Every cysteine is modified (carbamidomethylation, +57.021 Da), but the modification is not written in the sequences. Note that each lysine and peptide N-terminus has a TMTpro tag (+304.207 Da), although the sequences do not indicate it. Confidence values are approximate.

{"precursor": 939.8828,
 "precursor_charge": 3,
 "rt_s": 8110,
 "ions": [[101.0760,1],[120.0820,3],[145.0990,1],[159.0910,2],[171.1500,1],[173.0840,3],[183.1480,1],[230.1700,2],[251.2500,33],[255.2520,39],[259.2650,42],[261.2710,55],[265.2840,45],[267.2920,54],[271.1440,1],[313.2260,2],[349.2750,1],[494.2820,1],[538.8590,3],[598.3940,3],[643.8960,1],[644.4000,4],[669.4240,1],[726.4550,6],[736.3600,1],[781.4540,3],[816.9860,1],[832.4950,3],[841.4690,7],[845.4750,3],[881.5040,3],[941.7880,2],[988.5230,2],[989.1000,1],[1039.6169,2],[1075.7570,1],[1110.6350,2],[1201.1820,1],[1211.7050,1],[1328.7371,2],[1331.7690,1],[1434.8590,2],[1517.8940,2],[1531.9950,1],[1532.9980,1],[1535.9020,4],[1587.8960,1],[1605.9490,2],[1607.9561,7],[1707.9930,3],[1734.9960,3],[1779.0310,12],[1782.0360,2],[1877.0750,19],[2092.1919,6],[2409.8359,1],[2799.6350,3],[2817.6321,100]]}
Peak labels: y2 (598.3940) | y3 (669.4240) | y4 (726.4550) | y5 (841.4690) | y7 (1039.6169) | y8 (1110.6350) | y9 (1211.7050) | b7 2+ (644.4000) | b8 (1434.8590) | b9 (1535.9020) | b11 (1707.9930) | b12 (1779.0310) | b14 2+ (989.1000) | b15 (2092.1919) | b9-H2O (1517.8940) | b12-NH3 2+ (881.5040) | precursor (2817.6321) | imm F (120.0820)
Top candidate: IGKPAPDFTATAVVDGAFK
How sure: highly likely
Mods: only the fixed ones; Theoretical neutral mass: 2816.6258 Da; Precursor error: +0.3 ppm; Share of listed intensity explained: 31%; Bonds covered: 10 of 18; Observed mass: 2816.627 Da; Termini: one end was not made by the enzyme; Order not shown by the fragments: I1-D7, F18-K19

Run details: The origin of the sample is Cricetulus griseus. Digestion of the proteins employed trypsin. For these measurements the instrument was timsTOF Pro.